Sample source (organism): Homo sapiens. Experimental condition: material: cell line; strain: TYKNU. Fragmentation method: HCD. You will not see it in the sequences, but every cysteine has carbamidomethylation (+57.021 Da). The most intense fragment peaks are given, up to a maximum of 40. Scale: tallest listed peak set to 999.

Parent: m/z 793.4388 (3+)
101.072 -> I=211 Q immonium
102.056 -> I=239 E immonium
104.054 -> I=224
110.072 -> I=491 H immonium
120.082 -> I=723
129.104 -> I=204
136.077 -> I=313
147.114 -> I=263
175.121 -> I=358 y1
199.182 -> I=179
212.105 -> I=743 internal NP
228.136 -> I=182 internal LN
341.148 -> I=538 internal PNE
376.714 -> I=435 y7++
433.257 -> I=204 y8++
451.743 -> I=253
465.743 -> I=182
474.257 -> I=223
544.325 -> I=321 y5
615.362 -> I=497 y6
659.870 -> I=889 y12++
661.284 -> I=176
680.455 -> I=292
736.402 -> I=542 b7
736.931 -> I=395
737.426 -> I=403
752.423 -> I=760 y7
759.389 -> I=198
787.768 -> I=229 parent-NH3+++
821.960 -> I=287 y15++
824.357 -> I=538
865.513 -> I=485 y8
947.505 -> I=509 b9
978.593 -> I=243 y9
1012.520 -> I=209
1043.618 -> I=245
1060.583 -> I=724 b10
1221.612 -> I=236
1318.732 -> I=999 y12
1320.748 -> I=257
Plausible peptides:
  PPSILNNPNIPNEIIHALQAGR, 90%
Elemental formula: C105H172N32O31; Bond coverage: 9 of 21; Order taken from the database: P1-N7, P8-N9, P11-E13, L18-G21